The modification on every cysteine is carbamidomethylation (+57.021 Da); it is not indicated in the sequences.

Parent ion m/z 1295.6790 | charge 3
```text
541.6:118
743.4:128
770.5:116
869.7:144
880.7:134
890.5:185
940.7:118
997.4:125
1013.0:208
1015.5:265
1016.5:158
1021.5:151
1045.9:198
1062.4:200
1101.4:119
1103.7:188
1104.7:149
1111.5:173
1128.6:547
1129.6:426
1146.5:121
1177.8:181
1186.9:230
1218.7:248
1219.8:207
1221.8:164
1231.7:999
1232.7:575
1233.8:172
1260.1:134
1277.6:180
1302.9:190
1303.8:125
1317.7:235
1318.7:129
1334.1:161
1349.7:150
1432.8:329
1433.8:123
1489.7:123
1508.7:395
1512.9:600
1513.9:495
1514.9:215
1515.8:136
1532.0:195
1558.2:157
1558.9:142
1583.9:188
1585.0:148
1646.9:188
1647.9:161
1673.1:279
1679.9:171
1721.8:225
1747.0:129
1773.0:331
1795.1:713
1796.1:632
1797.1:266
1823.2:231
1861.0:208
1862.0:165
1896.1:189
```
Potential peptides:
#1 LKVTVNDVAYDVDVDVDKTPN(+0.98)APLAPIMFGGGSGPALK (70%)
Ion assignments: 743.4 [y9], 890.5 [y10], 1021.5 [y11], 1231.7 [y13], 1512.9 [y16], 1583.9 [y17], 1013.0 [y21^2], 1177.8 [y24^2], 1508.7 [y30^2], 1558.2 [y31^2], 1673.1 [y33^2], 1773.0 [y35^2], 541.6 [b5], 770.5 [b7], 869.7 [b8], 1103.7 [b10], 1218.7 [b11], 1317.7 [b12], 1646.9 [b15], 1861.0 [b17], 1045.9 [b19^2], 940.7 [b9 or y20-NH3^2], 1432.8 [b13 or b27^2], 1104.7 [b10 isotope], 1219.8 [b11 isotope], 1232.7 [y13 isotope], 1318.7 [b12 isotope], 1513.9 [y16 isotope], 1585.0 [y17 isotope], 1647.9 [b15 isotope], 1862.0 [b17 isotope]

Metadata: The material is from Cutibacterium granulosum DSM 20700. The protein sample was treated with trypsin for digestion. The instrument was Orbitrap Fusion Lumos, and the fragmentation method was CID. Low-resolution MS/MS; allow 0.5 m/z on fragment masses.